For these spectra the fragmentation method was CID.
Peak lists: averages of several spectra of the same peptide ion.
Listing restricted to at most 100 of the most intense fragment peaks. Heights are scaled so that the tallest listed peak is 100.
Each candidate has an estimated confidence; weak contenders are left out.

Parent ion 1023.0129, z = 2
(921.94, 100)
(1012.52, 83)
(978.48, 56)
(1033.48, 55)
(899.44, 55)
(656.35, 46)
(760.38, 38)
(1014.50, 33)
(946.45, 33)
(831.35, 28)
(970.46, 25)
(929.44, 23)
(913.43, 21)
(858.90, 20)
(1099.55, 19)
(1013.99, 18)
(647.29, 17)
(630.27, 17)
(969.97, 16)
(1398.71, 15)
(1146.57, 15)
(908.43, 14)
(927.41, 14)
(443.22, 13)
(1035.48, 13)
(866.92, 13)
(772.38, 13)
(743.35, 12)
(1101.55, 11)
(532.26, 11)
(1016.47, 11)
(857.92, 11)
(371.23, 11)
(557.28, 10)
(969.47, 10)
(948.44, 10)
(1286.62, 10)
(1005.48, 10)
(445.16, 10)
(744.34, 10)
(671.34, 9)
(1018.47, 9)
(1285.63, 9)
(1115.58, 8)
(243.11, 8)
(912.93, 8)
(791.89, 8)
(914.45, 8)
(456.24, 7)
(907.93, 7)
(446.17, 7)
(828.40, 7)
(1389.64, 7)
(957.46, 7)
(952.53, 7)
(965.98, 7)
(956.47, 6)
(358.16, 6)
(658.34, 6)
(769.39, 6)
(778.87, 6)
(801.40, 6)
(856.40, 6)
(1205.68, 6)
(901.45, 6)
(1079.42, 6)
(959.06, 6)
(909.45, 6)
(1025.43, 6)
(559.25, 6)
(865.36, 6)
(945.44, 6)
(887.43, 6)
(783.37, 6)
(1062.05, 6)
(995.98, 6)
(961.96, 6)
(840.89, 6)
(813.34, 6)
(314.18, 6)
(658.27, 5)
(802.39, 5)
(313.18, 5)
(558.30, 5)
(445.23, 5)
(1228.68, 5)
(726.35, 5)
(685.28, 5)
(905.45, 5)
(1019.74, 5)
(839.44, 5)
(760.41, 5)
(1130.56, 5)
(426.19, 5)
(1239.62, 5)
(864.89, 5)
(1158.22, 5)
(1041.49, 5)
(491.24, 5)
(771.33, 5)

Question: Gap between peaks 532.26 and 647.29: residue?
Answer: Here the gap is 115.03, a match for aspartate (D) with its residue mass of 115.03.

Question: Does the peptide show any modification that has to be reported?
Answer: No reportable modification.

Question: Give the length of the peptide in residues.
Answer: 19 residues.

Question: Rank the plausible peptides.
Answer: KIEDAVDGAISWLDSNQLA (near certain, 99%)

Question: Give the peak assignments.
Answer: 243.11 (internal-NQ), 313.18 (y3-H2O), 358.16 (internal-IED), 371.23 (b3), 443.22 (internal-SNQL), 445.16 (internal-DSNQ), 532.26 (y5), 557.28 (b5), 558.30 (b5 13C), 630.27 (y6-NH3), 647.29 (y6), 656.35 (b6), 743.35 (y7-NH3), 744.34 (y7-NH3 13C), 760.38 (y7), 791.89 (b15-H2O++), 828.40 (b8), 857.92 (b16++), 899.44 (b9), 912.93 (b17-H2O++), 913.43 (b17-NH3++), 921.94 (b17++), 929.44 (y8-NH3), 946.45 (y8), 969.47 (b18-H2O++), 969.97 (b18-NH3++), 970.46 (b18-NH3++ 13C), 978.48 (b18++), 1012.52 (b10), 1013.99 (parent-H2O++), 1014.50 (parent-NH3++), 1016.47 (y9-NH3), 1033.48 (y9), 1099.55 (b11), 1146.57 (y10), 1285.63 (b12), 1286.62 (b12 13C), 1389.64 (y13), 1398.71 (b13)

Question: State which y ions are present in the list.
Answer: y5, y6, y7, y8, y9, y10 and y13.

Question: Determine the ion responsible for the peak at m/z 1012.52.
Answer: The ion b10 accounts for m/z 1012.52: the first 10 residues (KIEDAVDGAI), charge 1+.